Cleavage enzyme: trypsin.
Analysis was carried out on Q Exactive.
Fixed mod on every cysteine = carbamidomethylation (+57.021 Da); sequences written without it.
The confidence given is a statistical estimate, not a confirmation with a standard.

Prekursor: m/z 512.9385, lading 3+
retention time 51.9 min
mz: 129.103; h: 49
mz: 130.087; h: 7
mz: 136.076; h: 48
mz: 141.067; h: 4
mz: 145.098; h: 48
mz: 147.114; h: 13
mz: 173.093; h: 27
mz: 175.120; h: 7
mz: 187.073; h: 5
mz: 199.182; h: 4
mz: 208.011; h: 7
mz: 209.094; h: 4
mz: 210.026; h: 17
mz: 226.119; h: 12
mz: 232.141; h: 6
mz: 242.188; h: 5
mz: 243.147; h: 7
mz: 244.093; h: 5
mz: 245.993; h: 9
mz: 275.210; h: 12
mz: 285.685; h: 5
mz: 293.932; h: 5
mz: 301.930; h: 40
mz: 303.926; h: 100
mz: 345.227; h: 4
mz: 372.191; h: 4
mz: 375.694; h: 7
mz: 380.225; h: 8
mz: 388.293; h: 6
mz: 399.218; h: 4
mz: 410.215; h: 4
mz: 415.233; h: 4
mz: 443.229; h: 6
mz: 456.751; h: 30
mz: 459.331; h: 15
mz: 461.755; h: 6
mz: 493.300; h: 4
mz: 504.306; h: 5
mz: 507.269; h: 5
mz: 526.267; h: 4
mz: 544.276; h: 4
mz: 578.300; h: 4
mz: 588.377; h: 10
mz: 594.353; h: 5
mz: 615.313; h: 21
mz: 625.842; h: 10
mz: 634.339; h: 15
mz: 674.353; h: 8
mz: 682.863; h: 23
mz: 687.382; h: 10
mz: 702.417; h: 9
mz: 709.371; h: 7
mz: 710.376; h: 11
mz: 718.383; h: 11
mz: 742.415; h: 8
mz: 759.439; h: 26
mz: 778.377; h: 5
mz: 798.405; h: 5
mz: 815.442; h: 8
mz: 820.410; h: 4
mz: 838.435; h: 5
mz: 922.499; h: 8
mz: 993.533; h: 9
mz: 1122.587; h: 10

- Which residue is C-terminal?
  Lysine, i.e. K.

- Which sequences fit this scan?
  - TANKEAYGNEALKK | 0.99

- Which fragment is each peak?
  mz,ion
147.114,y1
275.210,y2
388.293,y3
459.331,y4
588.377,y5
702.417,y6
759.439,y7
380.225,y7++
922.499,y8
461.755,y8++
993.533,y9
1122.587,y10
625.842,y11++
682.863,y12++
718.383,y13++
173.093,b2
415.233,b4
544.276,b5
615.313,b6
778.377,b7
129.103,y1-H2O
130.087,y1-NH3
285.685,y5-H2O++
742.415,y7-NH3
674.353,y12-NH3++
709.371,y13-H2O++
526.267,b5-H2O
145.098,a2
507.269,precursor-NH3+++
242.188,internal-LK
243.147,internal-NK
244.093,internal-NE
372.191,internal-NKE
443.229,internal-ANKE
136.076,Imm-Y